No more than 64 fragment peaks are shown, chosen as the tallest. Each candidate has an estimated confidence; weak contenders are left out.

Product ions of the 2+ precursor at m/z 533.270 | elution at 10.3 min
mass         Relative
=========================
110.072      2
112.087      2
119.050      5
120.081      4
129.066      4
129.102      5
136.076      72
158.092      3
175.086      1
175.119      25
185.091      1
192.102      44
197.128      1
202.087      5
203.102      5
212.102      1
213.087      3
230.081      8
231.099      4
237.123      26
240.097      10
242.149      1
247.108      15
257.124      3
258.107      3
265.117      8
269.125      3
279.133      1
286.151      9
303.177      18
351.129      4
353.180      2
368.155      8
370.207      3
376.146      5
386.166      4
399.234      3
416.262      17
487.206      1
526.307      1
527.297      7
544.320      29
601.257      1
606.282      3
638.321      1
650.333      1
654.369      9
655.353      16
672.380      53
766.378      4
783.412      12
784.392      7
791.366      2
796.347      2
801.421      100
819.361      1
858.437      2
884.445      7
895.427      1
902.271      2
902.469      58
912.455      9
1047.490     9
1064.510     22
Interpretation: YTEQQIQR
Confidence: 0.99
PTMs: none
Bond coverage: 7 of 7
Source protein: Protein FAM151B isoform X1 (LOC725548, A0A7M7L1B9)
Protein positions: 200-207
Protein's organism: Apis mellifera
Neutral mass: 1064.525 Da
Residues the ladder does not order: none
Fragment assignments: 801.421 is y6 | 136.076 is Imm-Y | 902.469 is y7 | 672.380 is y5 | 544.320 is y4 | 237.123 is a2 | 175.119 is y1 | 303.177 is y2 | 416.262 is y3 | 655.353 is y5-NH3 | 247.108 is b2-H2O | 783.412 is y6-H2O | 240.097 is int. EQ-H2O | 286.151 is y2-NH3 | 265.117 is b2 | 368.155 is int. EQQ-H2O | 527.297 is y4-NH3 | 784.392 is y6-NH3 | 203.102 is int. TE-CO | 376.146 is b3-H2O | 231.099 is int. TE | 386.166 is int. EQQ | 399.234 is y3-NH3 | 213.087 is int. TE-H2O | 158.092 is y1-NH3 | 257.124 is int. QQ | 258.107 is int. EQ | 370.207 is int. QQI | 112.087 is Imm-R-NH3 | 526.307 is y4-H2O | 242.149 is int. QI

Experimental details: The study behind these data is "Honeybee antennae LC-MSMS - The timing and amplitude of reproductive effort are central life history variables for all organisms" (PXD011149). The material is from Apis mellifera. The digestion used trypsin. For these measurements the instrument was Q Exactive.